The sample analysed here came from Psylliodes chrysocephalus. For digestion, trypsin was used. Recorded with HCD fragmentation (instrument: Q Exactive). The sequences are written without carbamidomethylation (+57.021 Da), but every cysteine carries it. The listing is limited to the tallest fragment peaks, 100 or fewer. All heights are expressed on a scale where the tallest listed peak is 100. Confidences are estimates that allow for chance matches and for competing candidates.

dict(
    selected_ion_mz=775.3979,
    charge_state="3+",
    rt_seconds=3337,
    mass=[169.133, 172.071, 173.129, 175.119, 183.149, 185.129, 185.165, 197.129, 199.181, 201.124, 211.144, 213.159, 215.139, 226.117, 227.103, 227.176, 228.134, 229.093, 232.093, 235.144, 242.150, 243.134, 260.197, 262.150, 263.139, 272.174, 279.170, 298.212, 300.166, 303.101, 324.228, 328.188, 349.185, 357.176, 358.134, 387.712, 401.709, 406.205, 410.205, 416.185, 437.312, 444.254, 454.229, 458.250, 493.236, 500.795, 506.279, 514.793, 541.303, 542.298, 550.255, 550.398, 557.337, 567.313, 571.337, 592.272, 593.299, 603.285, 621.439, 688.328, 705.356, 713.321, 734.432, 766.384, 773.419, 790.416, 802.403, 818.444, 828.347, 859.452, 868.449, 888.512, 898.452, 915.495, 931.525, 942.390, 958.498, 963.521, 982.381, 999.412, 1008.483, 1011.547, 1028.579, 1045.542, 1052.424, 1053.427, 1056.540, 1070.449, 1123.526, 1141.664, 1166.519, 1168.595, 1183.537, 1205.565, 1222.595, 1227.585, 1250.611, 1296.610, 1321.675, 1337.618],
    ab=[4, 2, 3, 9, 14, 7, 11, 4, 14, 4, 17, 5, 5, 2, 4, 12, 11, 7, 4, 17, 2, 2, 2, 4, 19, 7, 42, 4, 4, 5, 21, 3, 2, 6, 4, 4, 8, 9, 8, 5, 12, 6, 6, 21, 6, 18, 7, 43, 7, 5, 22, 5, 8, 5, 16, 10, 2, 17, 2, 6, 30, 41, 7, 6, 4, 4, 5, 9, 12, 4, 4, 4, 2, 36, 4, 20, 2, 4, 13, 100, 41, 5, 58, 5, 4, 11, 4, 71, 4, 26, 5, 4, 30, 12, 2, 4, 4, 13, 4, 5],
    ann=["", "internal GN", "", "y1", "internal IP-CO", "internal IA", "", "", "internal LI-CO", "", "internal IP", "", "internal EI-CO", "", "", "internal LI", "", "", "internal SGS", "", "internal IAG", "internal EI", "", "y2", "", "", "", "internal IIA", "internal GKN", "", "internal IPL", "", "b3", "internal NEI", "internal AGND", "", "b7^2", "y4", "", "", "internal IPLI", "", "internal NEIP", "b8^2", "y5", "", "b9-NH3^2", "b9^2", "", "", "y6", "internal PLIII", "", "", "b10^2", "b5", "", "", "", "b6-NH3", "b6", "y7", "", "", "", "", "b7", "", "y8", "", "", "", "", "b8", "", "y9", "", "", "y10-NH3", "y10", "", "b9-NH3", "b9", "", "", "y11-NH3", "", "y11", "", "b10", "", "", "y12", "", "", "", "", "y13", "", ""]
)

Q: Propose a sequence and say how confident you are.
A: YGKNEIPLIIIAGNDYGSGSSR
Chance of being right: 0.99

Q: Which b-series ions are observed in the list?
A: b3, b5, b6, b7, b8, b9 and b10.

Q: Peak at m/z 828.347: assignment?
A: The m/z 828.347 peak is y8, meaning the last 8 residues (DYGSGSSR), charge 1+.

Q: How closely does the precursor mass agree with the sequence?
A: Theoretical m/z = 775.4009, thus error = -3.8 ppm.

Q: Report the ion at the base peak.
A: That peak, m/z 999.412, is y10: the last 10 residues (GNDYGSGSSR), charge 1+.